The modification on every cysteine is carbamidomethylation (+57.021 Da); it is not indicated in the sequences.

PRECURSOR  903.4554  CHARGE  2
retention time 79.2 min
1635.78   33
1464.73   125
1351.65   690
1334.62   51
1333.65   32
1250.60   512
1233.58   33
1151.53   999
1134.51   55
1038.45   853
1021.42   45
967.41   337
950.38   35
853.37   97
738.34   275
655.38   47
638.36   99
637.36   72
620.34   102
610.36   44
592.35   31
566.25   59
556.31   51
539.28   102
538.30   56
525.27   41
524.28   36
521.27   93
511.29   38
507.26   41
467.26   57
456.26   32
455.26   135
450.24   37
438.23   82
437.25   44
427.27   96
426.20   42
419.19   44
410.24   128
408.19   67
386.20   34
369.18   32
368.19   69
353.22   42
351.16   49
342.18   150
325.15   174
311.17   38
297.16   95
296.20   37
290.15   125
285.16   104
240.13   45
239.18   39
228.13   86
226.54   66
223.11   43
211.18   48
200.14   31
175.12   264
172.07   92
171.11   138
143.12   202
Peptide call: GIGNLTVIANDTAFEDR
Confidence: secure
Modified residues: none
Molecular formula: C77H124N22O28
Calculated monoisotopic mass: 1804.8955 Da
Error: +0.4 ppm
Cleavages seen: 14 of 16
From protein: 3-oxoacid CoA-transferase, A subunit (Ferpe_0536, H9UAY1)
Observed mass: 1804.896 Da
Order taken from the database: G1-I2, T12-A13
Peak annotations:
  175.12 y1 +R
  290.15 y2 +D
  419.19 y3 +E
  566.25 y4 +F
  738.34 y6 +TA
  853.37 y7 +D
  967.41 y8 +N
  1038.45 y9 +A
  1151.53 y10 +I
  1250.60 y11 +V
  1351.65 y12 +T
  1464.73 y13 +L
  1635.78 y15 +GN
  171.11 b2 +GI
  228.13 b3 +G
  342.18 b4 +N
  455.26 b5 +L
  556.31 b6 +T
  655.38 b7 +V
  950.38 y8-NH3
  1021.42 y9-NH3
  1134.51 y10-NH3
  1233.58 y11-NH3
  1334.62 y12-NH3
  325.15 b4-NH3
  437.25 b5-H2O
  438.23 b5-NH3
  538.30 b6-H2O
  539.28 b6-NH3
  637.36 b7-H2O
  143.12 a2
  200.14 a3
  427.27 a5
  172.07 int GN
  285.16 int IGN
  386.20 int GNLT

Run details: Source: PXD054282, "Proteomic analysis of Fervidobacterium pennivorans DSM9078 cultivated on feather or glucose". Source organism: Fervidobacterium pennivorans DSM 9078. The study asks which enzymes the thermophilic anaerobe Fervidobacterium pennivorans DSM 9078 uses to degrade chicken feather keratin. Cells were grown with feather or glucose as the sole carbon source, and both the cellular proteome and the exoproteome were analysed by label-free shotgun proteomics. Experimental condition: strain: DSM 9078; genome: CP003260. Protease: trypsin. These spectra were measured on Orbitrap Exploris 480.